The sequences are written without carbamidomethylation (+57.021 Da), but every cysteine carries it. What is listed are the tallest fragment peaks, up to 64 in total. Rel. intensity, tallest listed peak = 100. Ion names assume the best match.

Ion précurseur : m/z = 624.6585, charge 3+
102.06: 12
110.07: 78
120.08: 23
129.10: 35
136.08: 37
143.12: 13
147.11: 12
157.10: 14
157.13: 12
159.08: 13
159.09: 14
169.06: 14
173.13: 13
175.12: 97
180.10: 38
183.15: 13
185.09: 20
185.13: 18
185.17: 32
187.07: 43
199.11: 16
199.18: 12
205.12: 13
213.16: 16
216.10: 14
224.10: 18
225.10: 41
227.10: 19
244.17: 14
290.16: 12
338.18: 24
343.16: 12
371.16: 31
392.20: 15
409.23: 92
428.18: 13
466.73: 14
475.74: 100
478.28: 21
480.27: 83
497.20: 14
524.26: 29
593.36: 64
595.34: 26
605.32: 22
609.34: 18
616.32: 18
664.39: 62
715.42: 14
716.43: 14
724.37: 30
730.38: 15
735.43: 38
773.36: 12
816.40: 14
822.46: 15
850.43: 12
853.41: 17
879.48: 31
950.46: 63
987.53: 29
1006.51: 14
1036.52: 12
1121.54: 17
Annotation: immonium E 102.06; immonium H 110.07; internal PS-CO 157.10; internal AL-CO 157.13; internal SA 159.08; immonium W 159.09; internal GE-H2O 169.06; y1 175.12; internal PS 185.09; internal AL 185.13; internal GE 187.07; y3^2 205.12; internal GSA 216.10; b2 225.10; b3 338.18; internal PSGE 371.16; y3-NH3 392.20; y3 409.23; internal PSGEG 428.18; y4 480.27; b4 524.26; y5 593.36; b5-H2O 605.32; y13-H2O^2 616.32; y6 664.39; y7 735.43; y8 822.46; y9 879.48
Rank 1: HSLWVPSGEGSAALAPHR (prob. 0.99)
Calculated monoisotopic mass: 1870.9438 Da
Error: +5.3 ppm
Explained intensity: 54%
Protein: Ankyrin repeat domain-containing protein SOWAHB (SOWAHB, A6NEL2)

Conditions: This sample is of Homo sapiens origin. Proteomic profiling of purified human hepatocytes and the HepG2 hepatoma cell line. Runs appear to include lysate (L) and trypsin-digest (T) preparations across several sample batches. Experimental condition: method: Q Exactive, LC-MS/MS. Proteolytic enzyme: trypsin. The experiment used HCD for fragmentation.